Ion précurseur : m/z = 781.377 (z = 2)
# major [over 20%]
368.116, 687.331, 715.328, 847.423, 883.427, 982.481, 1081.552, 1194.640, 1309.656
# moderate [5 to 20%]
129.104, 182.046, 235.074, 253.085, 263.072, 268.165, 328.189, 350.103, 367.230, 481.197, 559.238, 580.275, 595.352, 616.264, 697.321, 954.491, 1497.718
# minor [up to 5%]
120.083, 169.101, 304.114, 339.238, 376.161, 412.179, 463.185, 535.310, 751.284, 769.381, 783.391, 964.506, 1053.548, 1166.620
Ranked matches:
1) KGDEEGVPAVVIDM[+15.9949]S [99%]
PTMs: oxidation on M14
Chemical formula: C65H108N16O26S
Matched intensity: 89%
Bond coverage: 8 of 14
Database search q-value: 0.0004
From protein: Plastin-2 (LCP1, P13796)
Position in protein: 309-323
Protein's organism: Homo sapiens
Neutral mass: 1560.739 Da
Stretches of unproven order: K1-E5, P8-A9, M14-S15
Annotation: 235.074 -> y2-H2O+ | 253.085 -> y2+ | 263.072 -> int DM[+15.9949] | 268.165 -> int VPA | 304.114 -> y3-CH4SO+ | 328.189 -> int VID | 350.103 -> y3-H2O+ | 368.116 -> y3+ | 412.179 -> b4-H2O+ | 463.185 -> y4-H2O+ | 481.197 -> y4+ | 559.238 -> b5+ | 580.275 -> y5+ | 616.264 -> b6+ | 687.331 -> a7+ | 697.321 -> b7-H2O+ | 715.328 -> b7+ | 847.423 -> y8+ | 883.427 -> b9+ | 954.491 -> a10+ | 982.481 -> b10+ | 1081.552 -> b11+ | 1194.640 -> b12+ | 1309.656 -> b13+

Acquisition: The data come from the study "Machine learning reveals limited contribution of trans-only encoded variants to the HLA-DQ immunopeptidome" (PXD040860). The sample derives from Homo sapiens. Sample conditions: run type: fraction series; strain: IHW09090; material: HLA-homozygous B lymphoblastoid cells; medium: RPMI with 15% fetal bovine serum and sodium pyruvate; extract: HLA-DQ-bound peptides (SPVL3 antibody affinity eluate); fraction: RP-HPLC fraction 23. There was no protease digestion in this experiment. MS/MS acquired on TripleTOF 5600.